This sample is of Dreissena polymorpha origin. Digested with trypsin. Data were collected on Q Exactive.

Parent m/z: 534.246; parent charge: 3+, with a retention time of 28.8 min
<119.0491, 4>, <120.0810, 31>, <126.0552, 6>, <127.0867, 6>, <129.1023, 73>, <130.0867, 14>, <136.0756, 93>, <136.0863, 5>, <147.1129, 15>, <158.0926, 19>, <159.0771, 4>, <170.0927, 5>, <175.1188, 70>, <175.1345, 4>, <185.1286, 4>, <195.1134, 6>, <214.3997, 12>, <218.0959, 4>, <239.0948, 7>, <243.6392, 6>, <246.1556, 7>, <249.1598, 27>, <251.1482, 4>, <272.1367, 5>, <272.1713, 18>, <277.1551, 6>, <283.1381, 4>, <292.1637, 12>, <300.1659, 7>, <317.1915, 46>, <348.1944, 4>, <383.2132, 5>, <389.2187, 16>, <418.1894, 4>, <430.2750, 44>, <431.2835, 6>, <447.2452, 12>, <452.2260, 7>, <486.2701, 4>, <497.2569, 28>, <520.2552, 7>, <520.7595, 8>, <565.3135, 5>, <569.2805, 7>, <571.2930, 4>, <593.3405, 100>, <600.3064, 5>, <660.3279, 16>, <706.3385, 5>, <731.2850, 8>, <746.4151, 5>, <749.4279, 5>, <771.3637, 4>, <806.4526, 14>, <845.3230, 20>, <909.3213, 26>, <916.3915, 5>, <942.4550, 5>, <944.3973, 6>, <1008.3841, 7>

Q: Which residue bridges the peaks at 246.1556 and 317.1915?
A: The gap comes to 71.0359. The residue that fits is alanine (A), residue mass 71.0371.

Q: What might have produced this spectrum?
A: M[Oxidation]RNM[Oxidation]DDGGVYIAAR, high

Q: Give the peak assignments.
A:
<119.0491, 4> unassigned, <120.0810, 31> unassigned, <126.0552, 6> unassigned, <127.0867, 6> unassigned, <129.1023, 73> unassigned, <130.0867, 14> unassigned, <136.0756, 93> imm. Y, <136.0863, 5> unassigned, <147.1129, 15> unassigned, <158.0926, 19> y(1)-NH3, <159.0771, 4> unassigned, <170.0927, 5> unassigned, <175.1188, 70> y(1), <175.1345, 4> unassigned, <185.1286, 4> int(IA), <195.1134, 6> unassigned, <214.3997, 12> unassigned, <218.0959, 4> unassigned, <239.0948, 7> unassigned, <243.6392, 6> unassigned, <246.1556, 7> y(2), <249.1598, 27> int(YI-CO), <251.1482, 4> unassigned, <272.1367, 5> unassigned, <272.1713, 18> unassigned, <277.1551, 6> int(YI), <283.1381, 4> unassigned, <292.1637, 12> unassigned, <300.1659, 7> y(3)-NH3, <317.1915, 46> y(3), <348.1944, 4> int(YIA), <383.2132, 5> unassigned, <389.2187, 16> unassigned, <418.1894, 4> b(3), <430.2750, 44> y(4), <431.2835, 6> unassigned, <447.2452, 12> unassigned, <452.2260, 7> unassigned, <486.2701, 4> unassigned, <497.2569, 28> unassigned, <520.2552, 7> unassigned, <520.7595, 8> unassigned, <565.3135, 5> unassigned, <569.2805, 7> unassigned, <571.2930, 4> unassigned, <593.3405, 100> y(5), <600.3064, 5> unassigned, <660.3279, 16> unassigned, <706.3385, 5> unassigned, <731.2850, 8> unassigned, <746.4151, 5> unassigned, <749.4279, 5> y(7), <771.3637, 4> unassigned, <806.4526, 14> y(8), <845.3230, 20> b(8)-CH4SO, <909.3213, 26> b(8), <916.3915, 5> unassigned, <942.4550, 5> unassigned, <944.3973, 6> unassigned, <1008.3841, 7> b(9)

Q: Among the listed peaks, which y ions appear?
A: y1, y2, y3, y4, y5, y7 and y8.

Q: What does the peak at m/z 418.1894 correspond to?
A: That's b(3) at m/z 418.1894, in other words the first 3 residues (MRN), charge 1+.

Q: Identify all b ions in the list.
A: b3, b8 and b9.